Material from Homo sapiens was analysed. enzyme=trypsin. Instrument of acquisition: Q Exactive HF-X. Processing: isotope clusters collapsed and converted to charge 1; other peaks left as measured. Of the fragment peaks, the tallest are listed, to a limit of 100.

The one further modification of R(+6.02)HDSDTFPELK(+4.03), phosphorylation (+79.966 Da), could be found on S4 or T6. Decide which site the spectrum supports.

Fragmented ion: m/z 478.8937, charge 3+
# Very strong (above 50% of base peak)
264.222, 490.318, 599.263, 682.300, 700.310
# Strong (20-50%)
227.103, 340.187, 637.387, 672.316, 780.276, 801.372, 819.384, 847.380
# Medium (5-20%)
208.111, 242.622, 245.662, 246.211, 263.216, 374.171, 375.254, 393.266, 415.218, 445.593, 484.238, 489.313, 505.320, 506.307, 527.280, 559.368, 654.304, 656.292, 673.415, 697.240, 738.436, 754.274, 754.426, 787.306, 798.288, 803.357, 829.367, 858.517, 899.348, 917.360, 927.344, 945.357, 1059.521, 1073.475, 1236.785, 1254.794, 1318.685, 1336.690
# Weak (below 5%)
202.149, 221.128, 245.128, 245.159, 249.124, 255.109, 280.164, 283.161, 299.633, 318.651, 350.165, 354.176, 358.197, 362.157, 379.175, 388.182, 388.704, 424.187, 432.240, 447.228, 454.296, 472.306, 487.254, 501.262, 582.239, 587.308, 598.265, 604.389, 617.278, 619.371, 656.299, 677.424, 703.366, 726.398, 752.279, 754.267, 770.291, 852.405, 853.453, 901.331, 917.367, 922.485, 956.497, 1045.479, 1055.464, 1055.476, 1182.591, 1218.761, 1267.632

Fits S4, not T6: b5 at 697.240, y6 at 738.436 and y7 at 853.453. site: S4 | peptide: R(+6.02)HDS(+79.97)DTFPELK(+4.03).

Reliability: very high, 99%
Ions assigned: y2 at 264.222, y3 at 393.266, y4 at 490.318, y4++ at 245.662, y5 at 637.387, y6 at 738.436, y7 at 853.453, b3 at 415.218, b3++ at 208.111, b5 at 697.240, b6 at 798.288, b7 at 945.357, y2-H2O at 246.211, y3-H2O at 375.254, y4-H2O at 472.306, y5-H2O at 619.371, y8-H3PO4 at 922.485, b2-NH3 at 283.161, b4-H3PO4 at 484.238, b4-H3PO4++ at 242.622, b5-H3PO4 at 599.263, b6-H3PO4 at 700.310, b6-H2O at 780.276, b7-H3PO4 at 847.380, b7-H2O at 927.344, b9-H3PO4 at 1073.475, a6 at 770.291, a7 at 917.360, int(TF-CO) at 221.128, int(PE) at 227.103, int(FP) at 245.128, int(TF) at 249.124, int(PEL) at 340.187, int(FPE) at 374.171, int(FPEL) at 487.254